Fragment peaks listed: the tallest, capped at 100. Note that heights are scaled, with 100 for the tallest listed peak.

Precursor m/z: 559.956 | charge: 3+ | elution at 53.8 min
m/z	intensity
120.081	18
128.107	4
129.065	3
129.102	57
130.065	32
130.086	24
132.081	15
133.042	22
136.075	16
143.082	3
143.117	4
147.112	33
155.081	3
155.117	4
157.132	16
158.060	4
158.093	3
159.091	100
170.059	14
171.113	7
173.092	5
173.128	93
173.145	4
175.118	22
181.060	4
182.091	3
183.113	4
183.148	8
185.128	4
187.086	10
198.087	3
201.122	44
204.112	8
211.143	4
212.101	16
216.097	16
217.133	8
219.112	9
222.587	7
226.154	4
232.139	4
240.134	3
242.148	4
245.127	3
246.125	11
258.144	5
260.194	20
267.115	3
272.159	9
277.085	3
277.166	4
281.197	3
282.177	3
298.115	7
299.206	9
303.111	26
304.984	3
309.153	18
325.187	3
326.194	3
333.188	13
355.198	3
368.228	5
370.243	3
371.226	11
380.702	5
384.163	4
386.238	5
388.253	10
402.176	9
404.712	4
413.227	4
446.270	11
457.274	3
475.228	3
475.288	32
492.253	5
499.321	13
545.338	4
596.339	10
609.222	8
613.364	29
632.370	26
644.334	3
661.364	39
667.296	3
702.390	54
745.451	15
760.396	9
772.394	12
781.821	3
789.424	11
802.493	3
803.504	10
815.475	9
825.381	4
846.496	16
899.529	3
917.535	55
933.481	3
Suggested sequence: KGISLNM[Oxidation]EQWSQLK
Match probability: 0.99
Competing matches: none
Modifications: oxidation on M7
Elemental formula: C73H120N20O23S
Theoretical neutral mass: 1676.8556 Da
Explained intensity: 37%
Bonds covered: 11 of 13
Protein match: Activated RNA polymerase II transcriptional coactivator p15 (Sub1, P11031)
Measured neutral mass: 1676.846 Da
Order not fixed by the main ion series: K1-I3
Fragment annotation: 129.10 is y1-H2O, 130.09 is y1-NH3, 147.11 is y1, 159.09 is imm(W), 240.13 is internal GIS-H2O, 258.14 is internal GIS, 260.19 is y2, 281.20 is b3-H2O, 282.18 is b3-NH3, 299.21 is b3, 368.23 is b4-H2O, 370.24 is y3-H2O, 371.23 is y3-NH3, 380.70 is b7++, 384.16 is internal QWS-H2O, 386.24 is b4, 388.25 is y3, 402.18 is internal QWS, 457.27 is y4-H2O, 475.29 is y4, 499.32 is b5, 596.34 is b6-NH3, 613.36 is b6, 644.33 is y5-NH3, 661.36 is y5, 760.40 is b7, 772.39 is y6-NH3, 789.42 is y6
Probable co-eluting peptide: AAC[Carbamidomethyl]LPLPGYR (2+), giving 143.08 is b2, 175.12 is y1, 303.11 is b3, 492.25 is y4, 702.39 is y6, 815.48 is y7

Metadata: Biological source: Mus musculus. Experimental condition: material: male germ cells; fraction: fraction 5. Peptides were produced with trypsin as the protease. Acquired on Q Exactive HF with HCD.